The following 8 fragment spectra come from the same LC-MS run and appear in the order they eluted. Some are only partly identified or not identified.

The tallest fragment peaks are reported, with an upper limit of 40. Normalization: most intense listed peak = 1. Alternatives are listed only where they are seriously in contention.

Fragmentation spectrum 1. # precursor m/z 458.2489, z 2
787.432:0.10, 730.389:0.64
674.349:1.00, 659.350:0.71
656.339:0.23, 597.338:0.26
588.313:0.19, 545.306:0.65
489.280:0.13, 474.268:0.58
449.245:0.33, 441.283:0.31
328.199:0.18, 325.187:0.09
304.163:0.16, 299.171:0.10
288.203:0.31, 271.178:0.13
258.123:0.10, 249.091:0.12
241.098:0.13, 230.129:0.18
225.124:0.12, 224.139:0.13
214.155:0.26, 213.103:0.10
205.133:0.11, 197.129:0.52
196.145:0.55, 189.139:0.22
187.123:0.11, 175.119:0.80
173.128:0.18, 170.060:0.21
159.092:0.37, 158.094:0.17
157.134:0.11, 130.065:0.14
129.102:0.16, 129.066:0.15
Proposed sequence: QIEAGIER, probability 0.99
Precursor mass error: +1.2 ppm
Protein match: Fumarate hydratase class II (fumC, P9WN93)
Peak identities: AG internal (129.066) | y1-17 (158.094) | y1 (175.119) | a2 (214.155) | b2-18 (224.139) | b2-17 (225.124) | y2 (304.163) | parent-18(2+) (449.245) | y4 (474.268) | y5 (545.306) | y6-18 (656.339) | y6 (674.349) | y7 (787.432)

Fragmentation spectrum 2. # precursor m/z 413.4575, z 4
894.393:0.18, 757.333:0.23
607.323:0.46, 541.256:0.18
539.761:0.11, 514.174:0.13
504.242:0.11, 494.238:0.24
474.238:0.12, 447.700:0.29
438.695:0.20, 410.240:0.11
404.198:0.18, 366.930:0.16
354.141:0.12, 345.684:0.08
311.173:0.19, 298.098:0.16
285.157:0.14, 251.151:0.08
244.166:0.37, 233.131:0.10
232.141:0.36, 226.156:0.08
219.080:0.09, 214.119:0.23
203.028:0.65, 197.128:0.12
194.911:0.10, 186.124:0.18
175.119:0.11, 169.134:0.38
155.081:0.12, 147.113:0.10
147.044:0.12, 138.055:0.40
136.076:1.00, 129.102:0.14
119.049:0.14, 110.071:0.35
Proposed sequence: YPVNVALHTDHC[Carbamidomethyl]PK, probability 0.99
Precursor mass error: +1.5 ppm
Protein match: Fructose-bisphosphate aldolase (fba, P9WQA3)
Peak identities: Imm-H (110.071) | y1-18 (129.102) | Imm-Y (136.076) | y1 (147.113) | PV-28 internal (169.134) | VN-28 internal (186.124) | PV internal (197.128) | VN internal (214.119) | y2-18 (226.156) | a2 (233.131) | y2 (244.166) | LH internal (251.151) | NVA internal (285.157) | HC[Carbamidomethyl] internal (298.098) | PVN internal (311.173) | HTD internal (354.141) | y3 (404.198) | PVNV internal (410.240) | y7-18(2+) (438.695) | y7(2+) (447.700) | b4 (474.238) | y8(2+) (504.242) | TDHC[Carbamidomethyl] internal (514.174) | y9(2+) (539.761) | y4 (541.256) | y6 (757.333) | y7 (894.393)

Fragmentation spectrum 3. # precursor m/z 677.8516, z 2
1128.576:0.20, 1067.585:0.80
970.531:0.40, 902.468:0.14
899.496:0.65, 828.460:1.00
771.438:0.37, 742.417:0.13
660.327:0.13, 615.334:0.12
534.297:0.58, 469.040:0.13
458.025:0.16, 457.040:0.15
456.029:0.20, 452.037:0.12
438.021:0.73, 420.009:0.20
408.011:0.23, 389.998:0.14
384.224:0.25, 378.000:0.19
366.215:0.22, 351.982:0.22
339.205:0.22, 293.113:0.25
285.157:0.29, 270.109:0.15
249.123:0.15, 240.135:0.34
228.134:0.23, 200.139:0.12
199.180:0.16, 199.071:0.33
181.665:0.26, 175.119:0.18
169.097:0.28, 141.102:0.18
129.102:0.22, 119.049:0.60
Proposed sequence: DTAPAAGPELVSAR, probability 0.90
Precursor mass error: -0.1 ppm
Protein match: Uncharacterized protein Rv2047c (Rv2047c, P9WIH5)
Peak identities: y1 (175.119) | b2-18 (199.071) | APA internal (240.135) | b3-18 (270.109) | y11(2+) (534.297) | y7 (771.438) | y8 (828.460) | y9 (899.496) | y10 (970.531) | y11 (1067.585)

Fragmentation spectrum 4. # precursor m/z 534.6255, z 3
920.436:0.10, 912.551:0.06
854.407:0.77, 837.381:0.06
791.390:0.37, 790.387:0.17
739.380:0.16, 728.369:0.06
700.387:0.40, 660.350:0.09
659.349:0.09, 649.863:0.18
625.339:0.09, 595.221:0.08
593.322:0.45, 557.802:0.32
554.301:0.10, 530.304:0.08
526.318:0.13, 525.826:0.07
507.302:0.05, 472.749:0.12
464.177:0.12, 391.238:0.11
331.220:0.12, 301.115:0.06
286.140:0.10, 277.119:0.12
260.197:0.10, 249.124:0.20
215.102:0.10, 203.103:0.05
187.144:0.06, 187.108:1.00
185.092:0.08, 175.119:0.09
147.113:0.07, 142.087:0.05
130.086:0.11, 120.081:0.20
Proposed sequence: TTTLAGLGAAPTTDRR, probability 0.90
Precursor mass error: +0.9 ppm
Protein match: Putative S-adenosyl-L-methionine-dependent methyltransferase Rv0731c (Rv0731c, P9WFI5)
Peak identities: y1 (175.119) | b2-18 (185.092) | b2 (203.103) | b3-18 (286.140) | y2 (331.220) | y9(2+) (472.749) | y11(2+) (557.802) | y12(2+) (593.322) | y13(2+) (649.863) | y14(2+) (700.387) | y6-17 (728.369)
Probable second peptide in the scan: DVDNAYMIK (2+, m/z 534.76): y1 (147.113) | b2 (215.102) | y2 (260.197) | y3 (391.238) | y4 (554.301) | y5 (625.339) | y6 (739.380) | y7 (854.407)

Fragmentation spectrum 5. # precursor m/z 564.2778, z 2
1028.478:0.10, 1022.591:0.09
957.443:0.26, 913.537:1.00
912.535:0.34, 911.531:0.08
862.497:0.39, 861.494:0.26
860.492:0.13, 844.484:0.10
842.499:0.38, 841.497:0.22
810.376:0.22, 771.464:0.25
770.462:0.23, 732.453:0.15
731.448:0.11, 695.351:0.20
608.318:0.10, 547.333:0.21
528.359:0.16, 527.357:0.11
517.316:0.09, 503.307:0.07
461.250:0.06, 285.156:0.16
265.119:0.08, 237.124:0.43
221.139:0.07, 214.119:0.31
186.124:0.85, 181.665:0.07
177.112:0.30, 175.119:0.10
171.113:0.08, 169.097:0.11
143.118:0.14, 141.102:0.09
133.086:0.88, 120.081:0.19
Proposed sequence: VAFDSFTNAR, probability 0.99
Precursor mass error: +0.3 ppm
Protein match: Possible lipid transfer protein or keto acyl-CoA thiolase Ltp4 (ltp4, O53567)
Peak identities: Imm-F (120.081) | a2 (143.118) | b2 (171.113) | y1 (175.119) | y4 (461.250) | y5 (608.318) | y6 (695.351) | y7 (810.376) | y8 (957.443) | y9 (1028.478)

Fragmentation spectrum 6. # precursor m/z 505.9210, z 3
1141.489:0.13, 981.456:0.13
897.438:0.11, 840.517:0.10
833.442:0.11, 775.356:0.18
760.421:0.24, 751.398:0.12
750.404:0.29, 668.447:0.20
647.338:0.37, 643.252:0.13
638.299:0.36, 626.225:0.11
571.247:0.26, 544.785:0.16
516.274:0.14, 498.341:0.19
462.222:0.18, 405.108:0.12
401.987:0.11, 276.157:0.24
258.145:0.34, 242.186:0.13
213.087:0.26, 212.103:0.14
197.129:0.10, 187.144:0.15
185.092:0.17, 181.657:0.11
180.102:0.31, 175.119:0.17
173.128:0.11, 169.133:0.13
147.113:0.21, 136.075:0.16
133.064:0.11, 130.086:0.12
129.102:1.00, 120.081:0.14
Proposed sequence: MGNPDGALIDNALSK, probability 0.90
Precursor mass error: +0.8 ppm
Protein match: Conserved protein (Rv1906c, O07726)
Peak identities: y1-18 (129.102) | y1-17 (130.086) | y1 (147.113) | y5-17(2+) (258.145) | b7-17 (626.225) | b7 (643.252) | y6 (647.338) | y7 (760.421)

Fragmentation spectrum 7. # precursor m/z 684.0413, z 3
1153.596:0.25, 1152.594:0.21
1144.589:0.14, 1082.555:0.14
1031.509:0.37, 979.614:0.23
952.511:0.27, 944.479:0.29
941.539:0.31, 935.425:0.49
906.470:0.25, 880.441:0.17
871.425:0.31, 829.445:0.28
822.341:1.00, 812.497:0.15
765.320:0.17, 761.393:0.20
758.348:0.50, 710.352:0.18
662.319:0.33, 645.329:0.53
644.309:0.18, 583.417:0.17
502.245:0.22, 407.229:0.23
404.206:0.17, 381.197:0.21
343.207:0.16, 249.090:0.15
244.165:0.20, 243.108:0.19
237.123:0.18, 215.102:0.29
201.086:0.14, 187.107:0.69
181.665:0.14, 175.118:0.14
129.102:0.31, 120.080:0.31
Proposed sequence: PSLDNTADEKPAIDPILLK, probability 0.60
Peak identities: y1-18 (129.102) | y5 (583.417) | b18(2+) (952.511) | y9 (979.614)
Probable second peptide in the scan: TYKPYGPVLSDAINDQLR (3+, m/z 684.03): y1 (175.118) | y5 (645.329) | b6 (710.352) | b8 (906.470) | y8 (944.479) | y9 (1031.509) | y10 (1144.589)

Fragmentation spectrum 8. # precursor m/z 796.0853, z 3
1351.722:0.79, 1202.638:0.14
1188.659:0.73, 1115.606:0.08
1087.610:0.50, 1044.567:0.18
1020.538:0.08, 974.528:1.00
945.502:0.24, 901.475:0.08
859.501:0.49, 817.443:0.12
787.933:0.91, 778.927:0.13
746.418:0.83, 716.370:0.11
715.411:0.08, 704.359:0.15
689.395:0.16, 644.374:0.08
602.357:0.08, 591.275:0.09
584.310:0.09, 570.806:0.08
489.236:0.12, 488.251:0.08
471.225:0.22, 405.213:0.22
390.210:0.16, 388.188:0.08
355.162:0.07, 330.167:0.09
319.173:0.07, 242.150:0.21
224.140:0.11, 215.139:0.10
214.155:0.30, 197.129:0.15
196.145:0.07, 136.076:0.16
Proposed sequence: FGPYVTEILPEPAADAAAAAQGVK, probability 0.60
Peak identities: Imm-Y (136.076) | y13(2+) (570.806) | y7 (644.374) | y8 (715.411) | y17-18(2+) (787.933) | y10 (901.475) | b9 (1020.538)
Probable second peptide in the scan: QLYTLDLGSLVAGSR (2+, m/z 796.94): b2 (242.150) | y3 (319.173) | y4 (390.210) | b3 (405.213) | y7 (689.395) | y8 (746.418) | y9 (859.501) | y10 (974.528) | y11 (1087.610) | y12 (1188.659) | y13 (1351.722)

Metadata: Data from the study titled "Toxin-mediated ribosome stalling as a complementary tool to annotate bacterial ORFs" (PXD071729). Biological source: Mycobacterium tuberculosis H37Rv. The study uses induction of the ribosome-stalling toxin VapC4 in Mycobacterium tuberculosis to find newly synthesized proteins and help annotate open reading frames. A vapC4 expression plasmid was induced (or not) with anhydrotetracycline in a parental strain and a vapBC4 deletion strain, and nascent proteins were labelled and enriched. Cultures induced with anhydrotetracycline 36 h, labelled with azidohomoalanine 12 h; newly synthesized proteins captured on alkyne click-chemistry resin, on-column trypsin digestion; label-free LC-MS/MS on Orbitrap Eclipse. For digestion, trypsin was used. For these measurements the instrument was Orbitrap Eclipse.